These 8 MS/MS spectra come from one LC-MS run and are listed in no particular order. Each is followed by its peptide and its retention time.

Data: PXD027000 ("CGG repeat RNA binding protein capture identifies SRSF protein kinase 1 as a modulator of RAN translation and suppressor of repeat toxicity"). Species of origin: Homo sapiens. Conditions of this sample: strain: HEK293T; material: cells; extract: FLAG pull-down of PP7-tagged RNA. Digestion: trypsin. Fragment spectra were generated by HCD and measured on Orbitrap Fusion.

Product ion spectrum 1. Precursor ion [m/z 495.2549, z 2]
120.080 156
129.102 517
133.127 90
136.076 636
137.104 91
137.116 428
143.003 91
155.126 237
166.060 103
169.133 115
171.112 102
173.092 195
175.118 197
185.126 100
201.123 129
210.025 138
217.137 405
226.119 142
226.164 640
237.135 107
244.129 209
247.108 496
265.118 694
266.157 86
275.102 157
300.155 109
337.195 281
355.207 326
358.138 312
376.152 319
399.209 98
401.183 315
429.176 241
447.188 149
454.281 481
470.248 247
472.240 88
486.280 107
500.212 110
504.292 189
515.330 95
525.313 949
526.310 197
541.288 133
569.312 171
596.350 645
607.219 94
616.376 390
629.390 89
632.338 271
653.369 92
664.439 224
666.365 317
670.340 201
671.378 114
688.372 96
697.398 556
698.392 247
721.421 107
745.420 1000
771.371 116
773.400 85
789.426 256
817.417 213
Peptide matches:
#1 EYTAAVEAK(+8.01) (prob. 99%)
Peaks accounted for:
120.080 156 unassigned
129.102 517 unassigned
133.127 90 unassigned
136.076 636 imm(Y)
137.104 91 unassigned
137.116 428 y1-H2O
143.003 91 unassigned
155.126 237 y1
166.060 103 unassigned
169.133 115 unassigned
171.112 102 unassigned
173.092 195 unassigned
175.118 197 unassigned
185.126 100 unassigned
201.123 129 unassigned
210.025 138 unassigned
217.137 405 unassigned
226.119 142 internal-TAA-H2O
226.164 640 y2
237.135 107 unassigned
244.129 209 internal-TAA
247.108 496 unassigned
265.118 694 a2
266.157 86 unassigned
275.102 157 b2-H2O
300.155 109 internal-AVE
337.195 281 y3-H2O
355.207 326 y3
358.138 312 unassigned
376.152 319 b3-H2O
399.209 98 unassigned
401.183 315 unassigned
429.176 241 unassigned
447.188 149 b4-H2O
454.281 481 y4
470.248 247 unassigned
472.240 88 unassigned
486.280 107 unassigned
500.212 110 unassigned
504.292 189 unassigned
515.330 95 unassigned
525.313 949 y5
526.310 197 unassigned
541.288 133 unassigned
569.312 171 unassigned
596.350 645 y6
607.219 94 unassigned
616.376 390 unassigned
629.390 89 unassigned
632.338 271 unassigned
653.369 92 unassigned
664.439 224 unassigned
666.365 317 unassigned
670.340 201 unassigned
671.378 114 unassigned
688.372 96 unassigned
697.398 556 y7
698.392 247 unassigned
721.421 107 unassigned
745.420 1000 unassigned
771.371 116 unassigned
773.400 85 unassigned
789.426 256 unassigned
817.417 213 unassigned
Retention time: 56.5 min

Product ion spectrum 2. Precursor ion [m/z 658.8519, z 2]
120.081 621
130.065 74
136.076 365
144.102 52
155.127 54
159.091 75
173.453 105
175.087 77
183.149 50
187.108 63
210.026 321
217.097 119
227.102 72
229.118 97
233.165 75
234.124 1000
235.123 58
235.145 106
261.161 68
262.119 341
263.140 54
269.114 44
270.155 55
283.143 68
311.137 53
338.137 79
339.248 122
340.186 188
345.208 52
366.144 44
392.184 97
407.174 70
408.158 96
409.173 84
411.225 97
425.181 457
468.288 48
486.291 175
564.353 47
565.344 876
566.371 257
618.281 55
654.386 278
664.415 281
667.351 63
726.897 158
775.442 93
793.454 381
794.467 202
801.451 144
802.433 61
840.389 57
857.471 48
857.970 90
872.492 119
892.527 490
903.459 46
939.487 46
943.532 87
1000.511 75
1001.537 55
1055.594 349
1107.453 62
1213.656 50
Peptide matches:
#1 NFYVEVPELAK(+8.01) (prob. 99%)
Peaks accounted for:
120.081 621 imm(F)
130.065 74 unassigned
136.076 365 imm(Y)
144.102 52 unassigned
155.127 54 y1
159.091 75 unassigned
173.453 105 unassigned
175.087 77 unassigned
183.149 50 unassigned
187.108 63 unassigned
210.026 321 unassigned
217.097 119 unassigned
227.102 72 internal-PE
229.118 97 internal-VE
233.165 75 unassigned
234.124 1000 a2
235.123 58 unassigned
235.145 106 internal-YV-CO
261.161 68 unassigned
262.119 341 b2
263.140 54 internal-YV
269.114 44 unassigned
270.155 55 unassigned
283.143 68 internal-FY-CO
311.137 53 internal-FY
338.137 79 unassigned
339.248 122 y3
340.186 188 internal-PEL
345.208 52 unassigned
366.144 44 unassigned
392.184 97 internal-YVE
407.174 70 b3-H2O
408.158 96 b3-NH3
409.173 84 unassigned
411.225 97 internal-PELA
425.181 457 b3
468.288 48 y4
486.291 175 unassigned
564.353 47 unassigned
565.344 876 y5
566.371 257 unassigned
618.281 55 unassigned
654.386 278 unassigned
664.415 281 y6
667.351 63 unassigned
726.897 158 unassigned
775.442 93 y7-H2O
793.454 381 y7
794.467 202 unassigned
801.451 144 unassigned
802.433 61 unassigned
840.389 57 unassigned
857.471 48 unassigned
857.970 90 unassigned
872.492 119 unassigned
892.527 490 y8
903.459 46 unassigned
939.487 46 unassigned
943.532 87 unassigned
1000.511 75 unassigned
1001.537 55 unassigned
1055.594 349 y9
1107.453 62 unassigned
1213.656 50 unassigned
Retention time: 130.3 min

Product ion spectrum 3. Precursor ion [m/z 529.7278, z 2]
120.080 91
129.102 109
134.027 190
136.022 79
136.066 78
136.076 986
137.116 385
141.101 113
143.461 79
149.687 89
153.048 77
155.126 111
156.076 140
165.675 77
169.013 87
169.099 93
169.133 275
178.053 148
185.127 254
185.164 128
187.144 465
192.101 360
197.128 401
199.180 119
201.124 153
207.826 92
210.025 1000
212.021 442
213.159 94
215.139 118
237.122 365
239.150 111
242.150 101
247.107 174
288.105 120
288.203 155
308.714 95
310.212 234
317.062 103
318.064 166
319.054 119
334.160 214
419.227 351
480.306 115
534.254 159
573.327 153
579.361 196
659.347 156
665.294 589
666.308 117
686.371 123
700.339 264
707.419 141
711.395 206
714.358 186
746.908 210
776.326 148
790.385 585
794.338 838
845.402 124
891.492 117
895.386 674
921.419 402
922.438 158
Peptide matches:
#1 YTEMDYAR(+10.01) (prob. 99%)
Peaks accounted for:
120.080 91 unassigned
129.102 109 unassigned
134.027 190 unassigned
136.022 79 unassigned
136.066 78 unassigned
136.076 986 imm(Y)
137.116 385 unassigned
141.101 113 unassigned
143.461 79 unassigned
149.687 89 unassigned
153.048 77 unassigned
155.126 111 unassigned
156.076 140 unassigned
165.675 77 unassigned
169.013 87 unassigned
169.099 93 unassigned
169.133 275 unassigned
178.053 148 unassigned
185.127 254 y1
185.164 128 unassigned
187.144 465 unassigned
192.101 360 unassigned
197.128 401 unassigned
199.180 119 unassigned
201.124 153 unassigned
207.826 92 unassigned
210.025 1000 unassigned
212.021 442 unassigned
213.159 94 unassigned
215.139 118 unassigned
237.122 365 a2
239.150 111 unassigned
242.150 101 unassigned
247.107 174 b2-H2O
288.105 120 unassigned
288.203 155 unassigned
308.714 95 unassigned
310.212 234 unassigned
317.062 103 unassigned
318.064 166 unassigned
319.054 119 unassigned
334.160 214 unassigned
419.227 351 y3
480.306 115 unassigned
534.254 159 y4
573.327 153 unassigned
579.361 196 unassigned
659.347 156 unassigned
665.294 589 y5
666.308 117 unassigned
686.371 123 unassigned
700.339 264 unassigned
707.419 141 unassigned
711.395 206 unassigned
714.358 186 unassigned
746.908 210 unassigned
776.326 148 y6-H2O
790.385 585 unassigned
794.338 838 y6
845.402 124 unassigned
891.492 117 unassigned
895.386 674 y7
921.419 402 unassigned
922.438 158 unassigned
Retention time: 68.8 min

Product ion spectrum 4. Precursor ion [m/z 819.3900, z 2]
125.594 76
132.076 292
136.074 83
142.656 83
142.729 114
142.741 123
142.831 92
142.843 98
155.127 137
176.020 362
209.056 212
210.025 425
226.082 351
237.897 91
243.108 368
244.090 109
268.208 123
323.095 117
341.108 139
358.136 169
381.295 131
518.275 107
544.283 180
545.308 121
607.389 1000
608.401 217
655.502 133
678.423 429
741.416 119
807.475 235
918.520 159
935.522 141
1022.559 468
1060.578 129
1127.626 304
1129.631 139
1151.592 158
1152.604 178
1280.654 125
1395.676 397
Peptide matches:
#1 NQDEESQEAPELLK(+8.01) (prob. 99%)
Peaks accounted for:
125.594 76 unassigned
132.076 292 unassigned
136.074 83 unassigned
142.656 83 unassigned
142.729 114 unassigned
142.741 123 unassigned
142.831 92 unassigned
142.843 98 unassigned
155.127 137 y1
176.020 362 unassigned
209.056 212 unassigned
210.025 425 unassigned
226.082 351 b2-NH3
237.897 91 unassigned
243.108 368 b2
244.090 109 internal-QD
268.208 123 y2
323.095 117 unassigned
341.108 139 b3-NH3
358.136 169 b3
381.295 131 y3
518.275 107 unassigned
544.283 180 unassigned
545.308 121 unassigned
607.389 1000 y5
608.401 217 unassigned
655.502 133 unassigned
678.423 429 y6
741.416 119 unassigned
807.475 235 y7
918.520 159 y8-NH3
935.522 141 y8
1022.559 468 y9
1060.578 129 unassigned
1127.626 304 unassigned
1129.631 139 unassigned
1151.592 158 y10
1152.604 178 y10 M+1
1280.654 125 y11
1395.676 397 y12
Retention time: 87.3 min

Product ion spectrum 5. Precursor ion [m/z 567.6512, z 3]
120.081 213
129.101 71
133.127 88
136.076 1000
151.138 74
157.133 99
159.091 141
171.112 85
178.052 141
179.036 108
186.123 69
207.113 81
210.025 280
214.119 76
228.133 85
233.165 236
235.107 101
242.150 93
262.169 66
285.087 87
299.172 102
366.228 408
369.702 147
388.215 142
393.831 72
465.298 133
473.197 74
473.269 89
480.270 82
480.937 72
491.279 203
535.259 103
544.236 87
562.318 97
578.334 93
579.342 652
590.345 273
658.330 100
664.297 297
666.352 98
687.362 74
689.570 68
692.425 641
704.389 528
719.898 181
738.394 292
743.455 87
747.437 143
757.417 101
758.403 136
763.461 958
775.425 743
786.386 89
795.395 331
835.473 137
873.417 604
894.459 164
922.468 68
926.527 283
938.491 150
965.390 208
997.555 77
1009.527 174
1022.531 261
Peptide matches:
#1 K(+4.03)VDGSVNAYAINVSQK(+4.03) (prob. 99%)
Peaks accounted for:
120.081 213 unassigned
129.101 71 unassigned
133.127 88 y1-H2O
136.076 1000 imm(Y)
151.138 74 y1
157.133 99 unassigned
159.091 141 unassigned
171.112 85 unassigned
178.052 141 unassigned
179.036 108 unassigned
186.123 69 internal-VN-CO
207.113 81 internal-AY-CO
210.025 280 unassigned
214.119 76 internal-VN
228.133 85 internal-IN
233.165 236 unassigned
235.107 101 internal-AY
242.150 93 unassigned
262.169 66 y2-NH3
285.087 87 unassigned
299.172 102 internal-AIN
366.228 408 y3
369.702 147 unassigned
388.215 142 b8++
393.831 72 unassigned
465.298 133 y4
473.197 74 unassigned
473.269 89 b5-H2O
480.270 82 unassigned
480.937 72 unassigned
491.279 203 b5
535.259 103 unassigned
544.236 87 unassigned
562.318 97 y5-NH3
578.334 93 unassigned
579.342 652 y5
590.345 273 b6
658.330 100 unassigned
664.297 297 unassigned
666.352 98 unassigned
687.362 74 b7-NH3
689.570 68 unassigned
692.425 641 y6
704.389 528 b7
719.898 181 unassigned
738.394 292 unassigned
743.455 87 unassigned
747.437 143 unassigned
757.417 101 b8-H2O
758.403 136 b8-NH3
763.461 958 y7
775.425 743 b8
786.386 89 unassigned
795.395 331 unassigned
835.473 137 unassigned
873.417 604 unassigned
894.459 164 unassigned
922.468 68 unassigned
926.527 283 y8
938.491 150 b9
965.390 208 unassigned
997.555 77 y9
1009.527 174 b10
1022.531 261 unassigned
Retention time: 77.4 min

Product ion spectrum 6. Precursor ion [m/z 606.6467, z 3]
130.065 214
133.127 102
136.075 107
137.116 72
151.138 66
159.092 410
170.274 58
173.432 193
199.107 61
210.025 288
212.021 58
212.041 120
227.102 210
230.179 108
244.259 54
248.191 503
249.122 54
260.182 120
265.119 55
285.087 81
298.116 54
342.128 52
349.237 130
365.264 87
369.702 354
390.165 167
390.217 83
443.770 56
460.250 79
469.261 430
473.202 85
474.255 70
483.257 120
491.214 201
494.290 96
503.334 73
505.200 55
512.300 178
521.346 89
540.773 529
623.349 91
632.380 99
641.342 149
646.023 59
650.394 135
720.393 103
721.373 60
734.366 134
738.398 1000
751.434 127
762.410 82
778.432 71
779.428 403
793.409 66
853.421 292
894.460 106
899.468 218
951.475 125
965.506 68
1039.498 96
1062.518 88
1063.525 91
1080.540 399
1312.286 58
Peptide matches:
#1 R(+6.02)PK(+4.03)EEEWDPEYTPK(+4.03) (prob. 99%)
Peaks accounted for:
130.065 214 unassigned
133.127 102 y1-H2O
136.075 107 imm(Y)
137.116 72 unassigned
151.138 66 y1
159.092 410 imm(W)
170.274 58 unassigned
173.432 193 unassigned
199.107 61 internal-TP
210.025 288 unassigned
212.021 58 unassigned
212.041 120 unassigned
227.102 210 internal-PE
230.179 108 y2-H2O
244.259 54 unassigned
248.191 503 y2
249.122 54 unassigned
260.182 120 b2
265.119 55 internal-YT
285.087 81 unassigned
298.116 54 unassigned
342.128 52 internal-DPE
349.237 130 y3
365.264 87 unassigned
369.702 354 y6++
390.165 167 internal-PEY
390.217 83 b6++
443.770 56 unassigned
460.250 79 unassigned
469.261 430 unassigned
473.202 85 unassigned
474.255 70 b7-H2O++
483.257 120 b7++
491.214 201 internal-PEYT
494.290 96 y4-H2O
503.334 73 b4-H2O
505.200 55 unassigned
512.300 178 y4
521.346 89 b4
540.773 529 b8++
623.349 91 unassigned
632.380 99 b5-H2O
641.342 149 y5
646.023 59 unassigned
650.394 135 b5
720.393 103 y6-H2O
721.373 60 y6-NH3
734.366 134 unassigned
738.398 1000 y6
751.434 127 a6
762.410 82 b6-NH3
778.432 71 unassigned
779.428 403 b6
793.409 66 unassigned
853.421 292 y7
894.460 106 unassigned
899.468 218 unassigned
951.475 125 unassigned
965.506 68 b7
1039.498 96 y8
1062.518 88 b8-H2O
1063.525 91 b8-H2O M+1
1080.540 399 b8
1312.286 58 unassigned
Retention time: 68.5 min

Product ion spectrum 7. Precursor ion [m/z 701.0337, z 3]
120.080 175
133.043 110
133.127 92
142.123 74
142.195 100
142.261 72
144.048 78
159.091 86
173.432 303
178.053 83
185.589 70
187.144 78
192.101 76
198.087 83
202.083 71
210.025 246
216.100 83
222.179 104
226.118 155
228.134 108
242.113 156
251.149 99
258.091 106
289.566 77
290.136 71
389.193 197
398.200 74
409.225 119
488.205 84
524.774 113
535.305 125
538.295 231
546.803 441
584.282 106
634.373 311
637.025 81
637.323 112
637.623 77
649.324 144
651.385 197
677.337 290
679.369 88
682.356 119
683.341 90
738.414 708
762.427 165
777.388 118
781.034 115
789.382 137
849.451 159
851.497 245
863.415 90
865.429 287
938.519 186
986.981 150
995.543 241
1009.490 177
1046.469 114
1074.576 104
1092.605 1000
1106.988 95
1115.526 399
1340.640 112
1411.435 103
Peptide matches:
#1 SK(+4.03)DSLVQSC(+57.02)PGSLSLC(+57.02)AGVK(+4.03) (prob. 99%)
Peaks accounted for:
120.080 175 unassigned
133.043 110 imm(C(cam))
133.127 92 y1-H2O
142.123 74 unassigned
142.195 100 unassigned
142.261 72 unassigned
144.048 78 unassigned
159.091 86 b3-H2O++
173.432 303 unassigned
178.053 83 unassigned
185.589 70 unassigned
187.144 78 unassigned
192.101 76 unassigned
198.087 83 internal-QS-H2O
202.083 71 unassigned
210.025 246 unassigned
216.100 83 internal-QS
222.179 104 unassigned
226.118 155 unassigned
228.134 108 internal-VQ
242.113 156 internal-PGS
251.149 99 unassigned
258.091 106 internal-C(+57.02)P
289.566 77 unassigned
290.136 71 unassigned
389.193 197 unassigned
398.200 74 unassigned
409.225 119 unassigned
488.205 84 unassigned
524.774 113 unassigned
535.305 125 b5
538.295 231 y5
546.803 441 y11++
584.282 106 unassigned
634.373 311 b6
637.025 81 unassigned
637.323 112 unassigned
637.623 77 unassigned
649.324 144 unassigned
651.385 197 y6
677.337 290 unassigned
679.369 88 unassigned
682.356 119 b13++
683.341 90 unassigned
738.414 708 y7
762.427 165 b7
777.388 118 unassigned
781.034 115 unassigned
789.382 137 unassigned
849.451 159 b8
851.497 245 y8
863.415 90 unassigned
865.429 287 unassigned
938.519 186 y9
986.981 150 unassigned
995.543 241 y10
1009.490 177 b9
1046.469 114 unassigned
1074.576 104 y11-H2O
1092.605 1000 y11
1106.988 95 unassigned
1115.526 399 unassigned
1340.640 112 unassigned
1411.435 103 unassigned
Retention time: 96.0 min

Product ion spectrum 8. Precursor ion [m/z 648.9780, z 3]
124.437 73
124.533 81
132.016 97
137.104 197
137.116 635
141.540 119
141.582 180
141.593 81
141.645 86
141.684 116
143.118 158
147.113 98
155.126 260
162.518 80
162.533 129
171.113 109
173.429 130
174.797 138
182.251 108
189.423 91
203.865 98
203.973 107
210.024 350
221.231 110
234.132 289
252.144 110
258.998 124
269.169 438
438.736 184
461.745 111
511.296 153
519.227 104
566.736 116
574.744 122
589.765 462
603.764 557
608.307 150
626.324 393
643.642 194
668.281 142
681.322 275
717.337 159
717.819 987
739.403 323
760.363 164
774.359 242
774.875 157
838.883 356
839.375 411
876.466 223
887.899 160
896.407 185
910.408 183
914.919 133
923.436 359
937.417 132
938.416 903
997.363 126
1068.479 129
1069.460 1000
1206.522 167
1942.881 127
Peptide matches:
#1 VANDR(+10.01)DQEMHIDLENK(+8.01) (prob. 99%)
Peaks accounted for:
124.437 73 unassigned
124.533 81 unassigned
132.016 97 unassigned
137.104 197 unassigned
137.116 635 y1-H2O
141.540 119 unassigned
141.582 180 unassigned
141.593 81 unassigned
141.645 86 unassigned
141.684 116 unassigned
143.118 158 a2
147.113 98 unassigned
155.126 260 y1
162.518 80 unassigned
162.533 129 unassigned
171.113 109 b2
173.429 130 unassigned
174.797 138 unassigned
182.251 108 unassigned
189.423 91 unassigned
203.865 98 unassigned
203.973 107 unassigned
210.024 350 unassigned
221.231 110 unassigned
234.132 289 unassigned
252.144 110 y2-NH3
258.998 124 unassigned
269.169 438 y2
438.736 184 y7++
461.745 111 unassigned
511.296 153 y4
519.227 104 unassigned
566.736 116 unassigned
574.744 122 unassigned
589.765 462 unassigned
603.764 557 b10++
608.307 150 y5-H2O
626.324 393 y5
643.642 194 unassigned
668.281 142 unassigned
681.322 275 b6
717.337 159 unassigned
717.819 987 b12++
739.403 323 y6
760.363 164 unassigned
774.359 242 b13++
774.875 157 unassigned
838.883 356 b14++
839.375 411 unassigned
876.466 223 y7
887.899 160 y14++
896.407 185 unassigned
910.408 183 unassigned
914.919 133 y15-NH3++
923.436 359 y15++
937.417 132 unassigned
938.416 903 b8
997.363 126 unassigned
1068.479 129 unassigned
1069.460 1000 b9
1206.522 167 b10
1942.881 127 unassigned
Retention time: 70.7 min